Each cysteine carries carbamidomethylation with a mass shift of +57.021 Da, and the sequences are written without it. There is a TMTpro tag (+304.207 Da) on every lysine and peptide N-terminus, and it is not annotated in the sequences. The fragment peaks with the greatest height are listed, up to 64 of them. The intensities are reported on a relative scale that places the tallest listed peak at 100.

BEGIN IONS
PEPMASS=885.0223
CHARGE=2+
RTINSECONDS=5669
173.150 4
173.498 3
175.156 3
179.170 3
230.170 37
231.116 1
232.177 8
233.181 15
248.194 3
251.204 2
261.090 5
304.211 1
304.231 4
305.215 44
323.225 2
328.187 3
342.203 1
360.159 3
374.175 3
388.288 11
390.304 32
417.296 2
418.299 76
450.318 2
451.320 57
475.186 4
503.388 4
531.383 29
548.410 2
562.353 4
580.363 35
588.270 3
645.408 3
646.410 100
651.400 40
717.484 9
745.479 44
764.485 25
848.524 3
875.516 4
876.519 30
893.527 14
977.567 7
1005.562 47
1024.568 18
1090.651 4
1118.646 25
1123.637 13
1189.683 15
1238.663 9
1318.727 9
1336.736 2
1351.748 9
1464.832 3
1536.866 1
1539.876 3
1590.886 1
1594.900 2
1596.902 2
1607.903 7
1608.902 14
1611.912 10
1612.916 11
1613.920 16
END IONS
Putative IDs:
#1 LLDVMELAEK, probability 0.99
Calculated mass: 1768.0302 Da
Precursor error: -0.1 ppm
Matched intensity: 80%
Bond coverage: 9 of 9
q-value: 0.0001
Neutral mass: 1768.030 Da
Residues whose order the peaks leave open: none
Peak assignments: 451.320 -> y1, 580.363 -> y2, 651.400 -> y3, 764.485 -> y4, 893.527 -> y5, 1024.568 -> y6, 1123.637 -> y7, 1238.663 -> y8, 1351.748 -> y9, 418.299 -> b1, 531.383 -> b2, 646.410 -> b3, 745.479 -> b4, 876.519 -> b5, 1005.562 -> b6, 1118.646 -> b7, 1189.683 -> b8, 1318.727 -> b9, 562.353 -> y2-H2O, 875.516 -> y5-H2O, 390.304 -> a1, 503.388 -> a2, 717.484 -> a4, 848.524 -> a5, 977.567 -> a6, 1090.651 -> a7, 231.116 -> int VM, 261.090 -> int ME, 328.187 -> int LDV, 360.159 -> int VME, 374.175 -> int MEL, 475.186 -> int DVME, 305.215 -> intact tag

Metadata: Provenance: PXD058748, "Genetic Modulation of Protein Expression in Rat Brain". Source species: Rattus norvegicus. Whole brain lysed in urea, Lys-C and trypsin digestion, 11-plex or 16-plex TMT labelling, offline basic reversed-phase fractionation, acidic LC-MS/MS on Orbitrap Fusion. The sample: material: whole brain. Enzyme: trypsin. Instrument and fragmentation method: Orbitrap Fusion, HCD.